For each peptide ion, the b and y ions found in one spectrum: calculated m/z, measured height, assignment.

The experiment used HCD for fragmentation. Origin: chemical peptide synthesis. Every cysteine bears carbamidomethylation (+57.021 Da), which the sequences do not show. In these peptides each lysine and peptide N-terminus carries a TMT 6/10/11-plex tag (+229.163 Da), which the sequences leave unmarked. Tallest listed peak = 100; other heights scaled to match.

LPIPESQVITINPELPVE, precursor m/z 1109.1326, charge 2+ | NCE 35
148.060 4 y(1)
247.129 20 y(2)
343.254 36 b(1)
344.182 100 y(3)
440.307 9 b(2)
457.266 16 y(4)
553.391 94 b(3)
683.361 7 y(6)
779.486 15 b(5)
866.518 7 b(6)
994.577 28 b(7)
1093.646 26 b(8)
1206.729 19 b(9)
1307.777 13 b(10)
1420.861 4 b(11)
1534.904 4 b(12)

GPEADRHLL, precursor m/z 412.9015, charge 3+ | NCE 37
132.102 9 y(1)
245.186 5 y(2)
269.677 1 y(4)++
287.192 61 b(1)
382.245 2 y(3)
384.244 3 b(2)
428.230 100 b(6)++
475.756 3 y(8)++
496.759 28 b(7)++
513.287 24 b(3)
538.346 4 y(4)
584.324 7 b(4)
653.373 5 y(5)
699.351 23 b(5)
724.410 7 y(6)
853.453 2 y(7)
855.452 9 b(6)

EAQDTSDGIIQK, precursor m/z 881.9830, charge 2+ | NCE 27
359.213 52 b(1)
376.276 59 y(1)
430.250 22 b(2)
504.334 49 y(2)
558.308 20 b(3)
617.418 36 y(3)
673.335 86 b(4)
774.383 15 b(5)
787.524 100 y(5)
902.551 9 y(6)
976.442 75 b(7)
989.583 8 y(7)
1033.464 7 b(8)
1090.631 37 y(8)
1146.548 14 b(9)
1205.657 6 y(9)
1259.632 7 b(10)

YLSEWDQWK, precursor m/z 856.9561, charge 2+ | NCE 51
376.276 25 y(1)
393.234 100 b(1)
506.318 32 b(2)
562.355 9 y(2)
593.350 22 b(3)
690.414 2 y(3)
722.392 10 b(4)
1023.498 3 b(6)

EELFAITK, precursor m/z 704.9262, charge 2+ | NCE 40
359.213 51 b(1)
376.276 30 y(1)
477.323 39 y(2)
488.255 100 b(2)
590.407 16 y(3)
601.339 63 b(3)
661.445 17 y(4)
748.408 55 b(4)
808.513 10 y(5)
819.445 42 b(5)
921.597 4 y(6)
932.529 9 b(6)
1033.577 2 b(7)
1050.640 3 y(7)

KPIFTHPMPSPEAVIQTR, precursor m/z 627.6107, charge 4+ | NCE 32
175.119 2 y(1)
294.218 4 b(1)++
394.918 21 b(6)+++
404.225 4 y(3)
427.269 9 b(7)+++
457.259 43 y(8)++
470.949 19 b(8)+++
472.820 4 b(4)++
500.775 2 y(9)++
517.309 9 y(4)
523.344 23 b(5)++
532.311 8 b(10)+++
549.301 23 y(10)++
587.428 4 b(1)
591.874 100 b(6)++
607.676 4 b(12)+++
616.378 6 y(5)
631.355 6 b(13)+++
640.400 9 b(7)++
663.348 2 y(12)++
687.415 11 y(6)
705.920 28 b(8)++
797.963 4 b(10)++
816.457 4 y(7)
913.510 21 y(8)
1000.542 6 y(9)
1045.681 2 b(5)
1097.595 30 y(10)

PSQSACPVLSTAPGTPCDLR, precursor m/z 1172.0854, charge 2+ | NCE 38
175.119 23 y(1)
288.203 100 y(2)
403.230 4 y(3)
414.255 13 b(2)
542.314 21 b(3)
629.346 25 b(4)
660.313 13 y(5)
700.383 25 b(5)
860.413 38 b(6)
915.435 25 y(8)
957.466 5 b(7)
986.472 9 y(9)
1056.535 16 b(8)
1087.520 6 y(10)
1169.619 11 b(9)
1174.552 7 y(11)
1256.651 5 b(10)
1287.636 7 y(12)
1357.698 3 b(11)
1428.735 6 b(12)
1483.757 12 y(14)

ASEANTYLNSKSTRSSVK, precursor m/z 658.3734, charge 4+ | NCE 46
301.207 41 b(1)
376.276 54 y(1)
388.239 36 b(2)
403.258 5 y(5)++
450.954 2 y(8)+++
453.782 6 y(6)++
475.344 13 y(2)
479.965 3 y(9)+++
497.298 3 y(7)++
517.282 100 b(3)
517.979 2 y(10)+++
562.376 14 y(3)
588.319 77 b(4)
643.711 3 y(13)+++
649.408 25 y(4)
702.362 79 b(5)
719.443 7 y(9)++
776.465 16 y(10)++
777.429 7 y(17)+++
803.410 42 b(6)
819.449 4 b(11)++
833.007 9 y(11)++
906.557 5 y(6)
965.062 4 y(13)++
966.473 11 b(7)
993.589 5 y(7)
1022.084 2 y(14)++
1079.557 3 b(8)
1193.600 3 b(9)

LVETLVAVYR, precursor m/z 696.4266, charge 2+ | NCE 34
175.119 76 y(1)
338.182 11 y(2)
343.254 100 b(1)
437.251 6 y(3)
442.323 40 b(2)
508.288 11 y(4)
571.365 37 b(3)
607.356 11 y(5)
672.413 25 b(4)
720.440 11 y(6)
785.497 42 b(5)
821.488 33 y(7)
884.565 30 b(6)
950.531 30 y(8)
955.603 41 b(7)
1049.599 47 y(9)
1054.671 21 b(8)
1217.734 8 b(9)